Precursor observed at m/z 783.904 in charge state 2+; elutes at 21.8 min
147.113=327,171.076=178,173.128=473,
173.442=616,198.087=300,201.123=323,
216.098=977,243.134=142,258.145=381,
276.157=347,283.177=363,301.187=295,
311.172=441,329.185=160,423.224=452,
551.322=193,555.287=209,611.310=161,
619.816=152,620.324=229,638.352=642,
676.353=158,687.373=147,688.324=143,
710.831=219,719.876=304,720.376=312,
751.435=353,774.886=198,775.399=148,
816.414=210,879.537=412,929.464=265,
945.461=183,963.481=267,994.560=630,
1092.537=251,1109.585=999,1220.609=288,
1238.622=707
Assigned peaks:
147.113  y1 +K
276.157  y2 +E
423.224  y3 +F
551.322  y4 +K
638.352  y5 +S
751.435  y6 +I
879.537  y7 +K
994.560  y8 +D
1109.585  y9 +N[Deamidated]
555.287  y9^2
1238.622  y10 +E
619.816  y10^2
676.353  y11^2 +L
719.876  y12^2 +S
216.098  b3 +GAS
329.185  b4 +L
929.464  b9
258.145  y2-H2O
1220.609  y10-H2O
611.310  y10-NH3^2
198.087  b3-H2O
311.172  b4-H2O
301.187  a4
774.886  prec-H2O^2
775.399  prec-NH3^2
173.128  int(SL-CO)
201.123  int(SL)
243.134  int(LE)
720.376  y12^2 iso1
Likeliest peptide: GASLEN[Deamidated]DKISKFEK, probability 99%
PTMs: deamidation on N6; Share of listed intensity explained: 79%; Bonds covered: 12 of 13; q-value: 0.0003; Protein match: Fructose-1,6-bisphosphatase (glpX, D5RCD7); Precursor neutral mass: 1565.793 Da

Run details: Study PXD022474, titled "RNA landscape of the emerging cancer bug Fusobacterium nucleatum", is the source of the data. Organism(s): Fusobacterium nucleatum subsp. nucleatum ATCC 23726. Sample conditions: strain: ATCC 23726. The enzyme used for digestion was trypsin. Spectra were recorded on Orbitrap Fusion using HCD fragmentation.